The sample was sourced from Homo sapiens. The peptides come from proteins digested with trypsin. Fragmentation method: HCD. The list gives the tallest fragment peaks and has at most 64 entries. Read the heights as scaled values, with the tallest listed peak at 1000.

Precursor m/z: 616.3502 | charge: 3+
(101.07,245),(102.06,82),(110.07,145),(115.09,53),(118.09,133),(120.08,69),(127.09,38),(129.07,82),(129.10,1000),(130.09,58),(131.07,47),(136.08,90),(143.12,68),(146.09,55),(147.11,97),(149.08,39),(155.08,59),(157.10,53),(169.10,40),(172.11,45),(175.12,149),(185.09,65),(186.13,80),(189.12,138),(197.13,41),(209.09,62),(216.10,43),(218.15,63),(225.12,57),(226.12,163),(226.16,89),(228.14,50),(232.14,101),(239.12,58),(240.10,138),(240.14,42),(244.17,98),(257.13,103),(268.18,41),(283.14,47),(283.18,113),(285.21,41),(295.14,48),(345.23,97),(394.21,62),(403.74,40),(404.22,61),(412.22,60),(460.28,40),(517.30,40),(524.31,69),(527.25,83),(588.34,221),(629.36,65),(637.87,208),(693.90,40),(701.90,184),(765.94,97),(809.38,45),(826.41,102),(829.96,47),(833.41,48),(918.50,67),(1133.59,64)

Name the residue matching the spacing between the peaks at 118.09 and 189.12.
Observed 71.03, residue mass 71.04, matched to alanine (A).

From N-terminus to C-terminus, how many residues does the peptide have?
16 amino acid residues.

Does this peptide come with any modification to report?
No.

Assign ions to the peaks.
118.09 y1+
189.12 y2+
285.21 b2+
403.74 b7++
460.28 b8++
524.31 b9++
588.34 b10++
637.87 b11++
701.90 b12++
765.94 b13++
829.96 b14++
268.18 b2-NH3+
629.36 b11-NH3++
394.21 int PAPQ
101.07 Q immonium

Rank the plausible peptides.
#1 KRPAPQQIQQVQQQAV (confidence 99%)